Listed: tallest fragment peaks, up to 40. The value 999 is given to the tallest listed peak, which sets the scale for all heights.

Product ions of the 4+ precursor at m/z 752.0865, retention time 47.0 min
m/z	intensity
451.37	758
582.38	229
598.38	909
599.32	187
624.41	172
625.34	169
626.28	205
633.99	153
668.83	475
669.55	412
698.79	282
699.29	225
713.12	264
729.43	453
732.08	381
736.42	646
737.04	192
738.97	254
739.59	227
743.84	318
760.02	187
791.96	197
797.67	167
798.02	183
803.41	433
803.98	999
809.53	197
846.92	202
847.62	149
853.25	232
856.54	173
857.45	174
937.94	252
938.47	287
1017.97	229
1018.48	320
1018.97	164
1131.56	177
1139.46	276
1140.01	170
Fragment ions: {"451.37": "y1", "598.38": "y2", "599.32": "y2 iso1", "668.83": "b10^2", "699.29": "b3-H2O", "729.43": "y3", "791.96": "y10^2", "847.62": "b14-H2O^2", "856.54": "b14^2", "857.45": "y4", "937.94": "b15^2", "1017.97": "b16^2", "1131.56": "y6", "1139.46": "b18^2"}
Leading candidate: (+304.21)-QHM(+15.99)DSSTSAASSSNYC(+57.02)NQMM(+15.99)K(+304.21)
Match confidence: 65%
Could also be: (+304.21)-QHM(+15.99)DSSTSAASSSNYC(+57.02)NQM(+15.99)MK(+304.21) (confidence 20%)
Organism: Bos taurus
Measured neutral mass: 3004.317 Da

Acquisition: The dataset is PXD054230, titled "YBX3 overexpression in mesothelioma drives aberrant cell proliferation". Origin (species): Homo sapiens. Conditions of this sample: material: cultured cells; extract: OOPS interface (RNA-bound proteins); mixed conditions: mesothelioma patient-derived cell lines 7T, 8T, 13T and healthy primary control cells. Peptides were produced with trypsin as the protease. Fragmentation was carried out by CID, with Orbitrap Fusion Lumos as the instrument. Expect fragment mass errors of up to 0.5 m/z.